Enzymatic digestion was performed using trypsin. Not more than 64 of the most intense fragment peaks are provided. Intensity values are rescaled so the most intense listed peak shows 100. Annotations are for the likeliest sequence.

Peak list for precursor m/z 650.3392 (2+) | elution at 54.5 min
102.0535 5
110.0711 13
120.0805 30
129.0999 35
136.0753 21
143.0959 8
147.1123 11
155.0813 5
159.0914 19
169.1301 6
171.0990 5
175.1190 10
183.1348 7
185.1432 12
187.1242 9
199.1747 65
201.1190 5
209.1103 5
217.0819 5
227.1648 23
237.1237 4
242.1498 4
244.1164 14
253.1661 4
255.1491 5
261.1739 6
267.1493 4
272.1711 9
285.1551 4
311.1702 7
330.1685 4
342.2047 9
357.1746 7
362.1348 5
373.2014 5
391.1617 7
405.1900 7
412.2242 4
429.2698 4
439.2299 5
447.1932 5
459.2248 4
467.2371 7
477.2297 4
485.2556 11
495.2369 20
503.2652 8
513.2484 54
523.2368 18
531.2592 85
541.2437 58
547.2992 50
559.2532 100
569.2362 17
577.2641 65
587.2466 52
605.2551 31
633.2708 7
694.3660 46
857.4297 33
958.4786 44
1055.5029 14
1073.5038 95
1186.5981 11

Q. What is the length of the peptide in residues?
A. Peptide length = 10 residues.

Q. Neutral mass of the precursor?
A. Evaluating 2 × (m/z − 1.00728) gives 1298.664 Da.

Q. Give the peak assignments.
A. 120.08 is Imm-F; 136.08 is Imm-Y; 175.12 is y1; 330.17 is int. LDT; 342.20 is b3; 547.30 is y4; 694.37 is y5; 857.43 is y6; 958.48 is y7; 1055.50 is y8-18; 1073.50 is y8; 1186.60 is y9

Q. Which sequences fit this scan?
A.
1. LLDTYFPQFR | 0.99

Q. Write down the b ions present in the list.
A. b3.

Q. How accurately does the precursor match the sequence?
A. The mass error is -1.6 ppm, as the calculated m/z is 650.3402.

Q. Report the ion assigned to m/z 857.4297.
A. The ion observed at m/z 857.4297 is y6. It represents the last 6 residues (YFPQFR), charge 1+.

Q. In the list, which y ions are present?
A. y1, y4, y5, y6, y7, y8 and y9.